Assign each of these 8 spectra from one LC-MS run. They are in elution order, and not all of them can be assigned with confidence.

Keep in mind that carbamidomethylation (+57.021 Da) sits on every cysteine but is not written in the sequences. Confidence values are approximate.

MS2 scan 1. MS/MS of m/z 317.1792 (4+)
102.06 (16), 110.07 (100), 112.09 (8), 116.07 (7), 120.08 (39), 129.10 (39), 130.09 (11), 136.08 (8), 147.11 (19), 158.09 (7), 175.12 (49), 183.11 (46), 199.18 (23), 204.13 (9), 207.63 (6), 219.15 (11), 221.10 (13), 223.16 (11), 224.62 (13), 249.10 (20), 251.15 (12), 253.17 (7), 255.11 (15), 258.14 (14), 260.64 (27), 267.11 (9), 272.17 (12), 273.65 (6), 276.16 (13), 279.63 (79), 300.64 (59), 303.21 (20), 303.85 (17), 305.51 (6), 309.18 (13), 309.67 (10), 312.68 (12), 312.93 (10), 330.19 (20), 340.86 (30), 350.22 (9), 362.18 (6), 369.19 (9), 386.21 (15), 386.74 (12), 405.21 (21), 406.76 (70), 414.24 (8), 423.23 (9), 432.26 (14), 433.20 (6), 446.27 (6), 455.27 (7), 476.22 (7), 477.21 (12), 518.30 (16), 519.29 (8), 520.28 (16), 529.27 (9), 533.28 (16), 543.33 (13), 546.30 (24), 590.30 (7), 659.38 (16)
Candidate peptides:
1. QVEHILNEKR: firm
Molecular formula: C54H92N18O17 | Explained intensity: 33% | Neutral mass: 1264.688 Da | Order taken from the database: Q1-E3
Peak labels: imm(H) at 110.07; y1 at 175.12; y4 at 546.30; y5++ at 330.19; y2 at 303.21; y7+++ at 303.85; imm(E) at 102.06; y5 at 659.38; y3 at 432.26; y6++ at 386.74; precursor-H2O++++ at 312.68; b4-NH3 at 477.21; precursor-H2O++++ isotope at 312.93; y4-NH3 at 529.27; y3-H2O at 414.24; imm(R-NH3) at 112.09; b4-H2O at 476.22; y1-NH3 at 158.09; y7++ at 455.27; b5-NH3 at 590.30; y4++ at 273.65; y3-H2O++ at 207.63

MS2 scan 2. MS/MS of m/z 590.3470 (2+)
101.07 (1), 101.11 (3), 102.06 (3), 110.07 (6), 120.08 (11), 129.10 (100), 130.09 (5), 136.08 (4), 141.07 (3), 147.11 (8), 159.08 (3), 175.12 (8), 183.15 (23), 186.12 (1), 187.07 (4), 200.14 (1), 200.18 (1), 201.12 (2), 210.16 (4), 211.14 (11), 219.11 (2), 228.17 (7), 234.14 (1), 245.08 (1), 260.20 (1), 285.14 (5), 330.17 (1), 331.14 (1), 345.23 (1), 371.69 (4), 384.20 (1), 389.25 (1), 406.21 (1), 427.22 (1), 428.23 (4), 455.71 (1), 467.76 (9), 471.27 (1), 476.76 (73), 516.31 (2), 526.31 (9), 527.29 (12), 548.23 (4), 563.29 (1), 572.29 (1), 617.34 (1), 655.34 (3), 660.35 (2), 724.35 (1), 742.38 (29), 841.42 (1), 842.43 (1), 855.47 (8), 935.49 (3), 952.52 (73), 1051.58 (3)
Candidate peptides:
1. KVPLSEHTIR: firm
Molecular formula: C52H90N16O15 | Explained intensity: 56% | Neutral mass: 1178.679 Da | Order taken from the database: T8-I9
Peak labels: y8++ at 476.76; y8 at 952.52; y6 at 742.38; b2-NH3 at 211.14; y4 at 526.31; y8-H2O++ at 467.76; y1 at 175.12; y7 at 855.47; b2 at 228.17; imm(H) at 110.07; y6++ at 371.69; y7++ at 428.23; b2-H2O at 210.16; y9 at 1051.58; y5 at 655.34; a1 at 101.11; y8-NH3 at 935.49; imm(E) at 102.06; int(LS) at 201.12; y3 at 389.25; int(PLSE) at 427.22; a2 at 200.18

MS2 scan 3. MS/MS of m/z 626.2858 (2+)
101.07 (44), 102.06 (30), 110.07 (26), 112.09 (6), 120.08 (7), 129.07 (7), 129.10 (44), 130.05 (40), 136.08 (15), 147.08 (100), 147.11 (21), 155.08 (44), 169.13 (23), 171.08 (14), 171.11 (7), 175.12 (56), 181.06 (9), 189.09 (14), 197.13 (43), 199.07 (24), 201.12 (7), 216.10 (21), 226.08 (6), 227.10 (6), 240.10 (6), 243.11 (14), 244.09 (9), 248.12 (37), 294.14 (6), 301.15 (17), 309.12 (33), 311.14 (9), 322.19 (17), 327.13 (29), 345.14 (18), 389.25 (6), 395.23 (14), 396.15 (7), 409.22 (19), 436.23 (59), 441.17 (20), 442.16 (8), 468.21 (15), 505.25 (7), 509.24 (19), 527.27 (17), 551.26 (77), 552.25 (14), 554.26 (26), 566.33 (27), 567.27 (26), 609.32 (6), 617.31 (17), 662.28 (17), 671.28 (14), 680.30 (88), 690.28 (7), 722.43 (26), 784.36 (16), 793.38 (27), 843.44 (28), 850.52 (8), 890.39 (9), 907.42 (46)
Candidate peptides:
1. ESQNLEN[Deamidated]NFR: good
Molecular formula: C51H78N16O21 | Explained intensity: 43% | Neutral mass: 1250.557 Da | Order taken from the database: E1-Q3
Peak labels: y5 at 680.30; y4 at 551.26; y3 at 436.23; y1 at 175.12; y7 at 907.42; imm(Q) at 101.07; a1 at 102.06; b3-H2O at 327.13; y6 at 793.38; b5-H2O at 554.26; b2-H2O at 199.07; b4-H2O at 441.17; y8-H2O++ at 509.24; b3 at 345.14; y2 at 322.19; y5-H2O at 662.28; a2 at 189.09; y7-NH3 at 890.39; imm(F) at 120.08; imm(R-NH3) at 112.09

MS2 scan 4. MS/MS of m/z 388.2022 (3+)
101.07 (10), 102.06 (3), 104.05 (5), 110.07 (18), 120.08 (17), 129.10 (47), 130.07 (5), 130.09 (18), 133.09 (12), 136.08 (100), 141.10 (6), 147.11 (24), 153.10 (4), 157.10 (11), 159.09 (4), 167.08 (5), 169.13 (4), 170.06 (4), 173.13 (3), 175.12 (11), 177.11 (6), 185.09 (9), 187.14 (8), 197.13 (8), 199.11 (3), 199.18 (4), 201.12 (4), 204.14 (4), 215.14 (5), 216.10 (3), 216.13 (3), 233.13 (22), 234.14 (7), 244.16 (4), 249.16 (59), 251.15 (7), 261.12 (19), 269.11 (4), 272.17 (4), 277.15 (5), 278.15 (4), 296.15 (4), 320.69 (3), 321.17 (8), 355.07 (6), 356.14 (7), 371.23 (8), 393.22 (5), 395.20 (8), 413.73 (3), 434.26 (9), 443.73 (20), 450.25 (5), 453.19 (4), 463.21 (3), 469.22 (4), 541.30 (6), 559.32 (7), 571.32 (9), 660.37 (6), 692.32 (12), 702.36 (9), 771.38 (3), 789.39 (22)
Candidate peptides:
1. YIPSMHLSSK: firm
Molecular formula: C52H83N13O15S | Explained intensity: 65% | Neutral mass: 1161.585 Da | Order taken from the database: Y1-I2
Peak labels: imm(Y) at 136.08; a2 at 249.16; y1-H2O at 129.10; y1 at 147.11; y7 at 789.39; y8++ at 443.73; y1-NH3 at 130.09; imm(H) at 110.07; int(PS-CO) at 157.10; int(PS) at 185.09; y5 at 571.32; y4 at 434.26; y6 at 702.36; y3 at 321.17; y7++ at 395.20; y2 at 234.14; int(HL) at 251.15; int(SMH) at 356.14; b2 at 277.15; imm(M) at 104.05; int(PS-H2O) at 167.08; int(PSMH) at 453.19; int(LS) at 201.12; int(MH) at 269.11; int(SMHL) at 469.22; y8+++ at 296.15; y2-H2O at 216.13; int(LS-CO) at 173.13; y7-H2O at 771.38

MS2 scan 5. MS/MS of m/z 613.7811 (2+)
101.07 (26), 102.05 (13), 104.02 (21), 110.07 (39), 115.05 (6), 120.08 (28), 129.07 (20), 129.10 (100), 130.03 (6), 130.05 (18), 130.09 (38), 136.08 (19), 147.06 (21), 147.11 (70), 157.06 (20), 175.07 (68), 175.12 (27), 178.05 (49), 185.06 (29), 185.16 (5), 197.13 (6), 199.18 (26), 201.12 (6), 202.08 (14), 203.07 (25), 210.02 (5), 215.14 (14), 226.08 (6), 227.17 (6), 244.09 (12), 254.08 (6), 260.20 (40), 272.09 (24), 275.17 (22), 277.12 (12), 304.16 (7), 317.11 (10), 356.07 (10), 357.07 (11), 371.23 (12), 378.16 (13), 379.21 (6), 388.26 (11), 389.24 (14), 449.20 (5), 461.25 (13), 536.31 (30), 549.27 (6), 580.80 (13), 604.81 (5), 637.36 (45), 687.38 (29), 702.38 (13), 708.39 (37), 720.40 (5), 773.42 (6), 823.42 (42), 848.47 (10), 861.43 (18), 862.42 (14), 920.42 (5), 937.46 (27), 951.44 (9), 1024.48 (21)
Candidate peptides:
1. N[Deamidated]SSNDATFEIK: firm
Molecular formula: C51H79N13O22 | Explained intensity: 55% | Neutral mass: 1225.548 Da | Order taken from the database: N1-S2
Peak labels: y1-H2O at 129.10; y1 at 147.11; a2 at 175.07; y5 at 637.36; y7 at 823.42; y2 at 260.20; y1-NH3 at 130.09; y6 at 708.39; y4 at 536.31; b2-H2O at 185.06; imm(F) at 120.08; y8 at 937.46; b2 at 203.07; b3-H2O at 272.09; y9 at 1024.48; y3 at 389.24; int(SN) at 202.08; int(TFE) at 378.16; imm(E) at 102.05; int(FE) at 277.12; y3-H2O at 371.23; int(SND) at 317.11; int(ATFE) at 449.20

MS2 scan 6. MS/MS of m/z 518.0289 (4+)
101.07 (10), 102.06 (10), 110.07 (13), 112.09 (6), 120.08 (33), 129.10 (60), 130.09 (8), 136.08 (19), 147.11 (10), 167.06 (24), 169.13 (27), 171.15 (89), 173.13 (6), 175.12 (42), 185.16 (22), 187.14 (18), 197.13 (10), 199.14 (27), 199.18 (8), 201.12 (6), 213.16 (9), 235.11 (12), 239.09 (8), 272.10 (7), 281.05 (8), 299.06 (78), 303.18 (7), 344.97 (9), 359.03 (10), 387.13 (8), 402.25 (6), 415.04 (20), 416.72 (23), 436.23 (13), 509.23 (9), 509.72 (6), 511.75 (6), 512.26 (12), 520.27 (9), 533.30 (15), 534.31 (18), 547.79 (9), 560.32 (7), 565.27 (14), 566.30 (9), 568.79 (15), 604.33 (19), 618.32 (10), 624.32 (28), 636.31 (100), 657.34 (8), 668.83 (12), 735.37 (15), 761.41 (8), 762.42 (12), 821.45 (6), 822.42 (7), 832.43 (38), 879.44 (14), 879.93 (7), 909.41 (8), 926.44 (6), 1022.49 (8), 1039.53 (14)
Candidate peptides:
1. VVLNSRPGKN[Deamidated]GNPVAENFR: fair
2. VVLNSRPGKNGN[Deamidated]PVAENFR: speculative
Neutral mass: 2068.086 Da
Peak labels (top candidate): y5 at 636.31; a2 at 171.15; y1 at 175.12; y7 at 832.43; imm(F) at 120.08; y17+++ at 624.32; int(PV-CO) at 169.13; b2 at 199.14; y7++ at 416.72; int(VL-CO) at 185.16; y6 at 735.37; y4 at 565.27; y16++ at 879.44; y3 at 436.23; int(PV) at 197.13; imm(E) at 102.06; int(VL) at 213.16; y18+++ at 657.34; y15++ at 822.42; imm(R-NH3) at 112.09

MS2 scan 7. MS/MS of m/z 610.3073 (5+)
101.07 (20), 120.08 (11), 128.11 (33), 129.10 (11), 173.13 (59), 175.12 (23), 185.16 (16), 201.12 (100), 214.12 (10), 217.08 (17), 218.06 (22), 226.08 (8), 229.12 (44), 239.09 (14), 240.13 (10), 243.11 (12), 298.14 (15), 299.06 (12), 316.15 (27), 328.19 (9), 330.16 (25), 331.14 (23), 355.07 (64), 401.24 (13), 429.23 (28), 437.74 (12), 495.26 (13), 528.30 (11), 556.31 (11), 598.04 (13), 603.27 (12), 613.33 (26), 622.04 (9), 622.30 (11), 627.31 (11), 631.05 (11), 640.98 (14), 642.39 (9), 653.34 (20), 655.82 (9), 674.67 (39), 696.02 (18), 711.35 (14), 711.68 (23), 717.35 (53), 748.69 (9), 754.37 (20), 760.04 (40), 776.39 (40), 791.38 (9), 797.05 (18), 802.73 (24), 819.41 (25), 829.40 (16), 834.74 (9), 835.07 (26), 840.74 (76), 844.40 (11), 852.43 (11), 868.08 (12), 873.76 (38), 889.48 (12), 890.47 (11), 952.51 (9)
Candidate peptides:
1. VTDLVNQQQTLEEKM[Oxidation]REDRDSLVER: firm
Molecular formula: C124H211N39O48S | Explained intensity: 53% | Neutral mass: 3046.500 Da | Order taken from the database: V1-T2, L11-K14, M15-E17, R19-E24
Peak labels: b2 at 201.12; y20+++ at 840.74; a2 at 173.13; y17+++ at 717.35; int(DL) at 229.12; y18+++ at 760.04; y16+++ at 674.67; y21+++ at 873.76; b4 at 429.23; b3 at 316.15; int(TDL) at 330.16; y19+++ at 802.73; y1 at 175.12; imm(Q) at 101.07; int(TD) at 217.08; b3-H2O at 298.14; y11++ at 711.35; y15+++ at 640.98; y8++ at 495.26; a4 at 401.24; y7++ at 437.74; int(NQ) at 243.11; b5 at 528.30; int(VN) at 214.12; int(DLV) at 328.19

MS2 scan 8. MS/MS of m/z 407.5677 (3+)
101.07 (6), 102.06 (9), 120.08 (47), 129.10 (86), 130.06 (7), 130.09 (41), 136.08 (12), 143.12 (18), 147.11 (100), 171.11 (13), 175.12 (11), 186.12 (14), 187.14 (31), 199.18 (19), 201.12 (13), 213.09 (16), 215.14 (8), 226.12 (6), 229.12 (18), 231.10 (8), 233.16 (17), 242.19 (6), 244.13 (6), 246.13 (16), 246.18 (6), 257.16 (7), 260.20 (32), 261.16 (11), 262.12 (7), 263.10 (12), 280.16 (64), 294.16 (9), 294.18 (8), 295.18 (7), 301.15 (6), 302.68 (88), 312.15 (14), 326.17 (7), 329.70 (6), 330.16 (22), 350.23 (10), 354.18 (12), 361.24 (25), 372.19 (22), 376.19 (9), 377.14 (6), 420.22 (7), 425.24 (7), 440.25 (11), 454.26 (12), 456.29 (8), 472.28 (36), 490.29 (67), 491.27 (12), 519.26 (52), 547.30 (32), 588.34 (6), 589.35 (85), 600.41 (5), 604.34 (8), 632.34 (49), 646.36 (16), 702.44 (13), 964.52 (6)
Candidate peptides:
1. AGKDFLVETIK: firm
Molecular formula: C56H93N13O17 | Explained intensity: 68% | Neutral mass: 1219.681 Da | Order taken from the database: A1-K3
Peak labels: y1 at 147.11; y1-H2O at 129.10; y5 at 589.35; y4 at 490.29; b5 at 519.26; b6 at 632.34; b3-H2O++ at 120.08; y1-NH3 at 130.09; y4-H2O at 472.28; y2 at 260.20; int(TI-CO) at 187.14; y3 at 361.24; b4 at 372.19; int(VET) at 330.16; int(VE) at 229.12; int(FL-CO) at 233.16; int(ET-H2O) at 213.09; int(VET-H2O) at 312.15; int(GK) at 186.12; y6 at 702.44; int(VE-CO) at 201.12; b4-H2O at 354.18; int(DF) at 263.10; int(FL) at 261.16; imm(E) at 102.06; int(DFL) at 376.19; int(TI) at 215.14; int(ET) at 231.10; a6 at 604.34; y5++ at 295.18; b3 at 257.16; y2-H2O at 242.19; int(GKD) at 301.15; a2 at 101.07; y8 at 964.52; int(KD) at 244.13

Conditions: The specimen is from Homo sapiens. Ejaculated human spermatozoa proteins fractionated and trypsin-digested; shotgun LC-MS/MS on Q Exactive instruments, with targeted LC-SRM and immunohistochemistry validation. Sample conditions: material: ejaculated spermatozoa. Enzyme used for proteolysis: trypsin. Fragmentation type: HCD.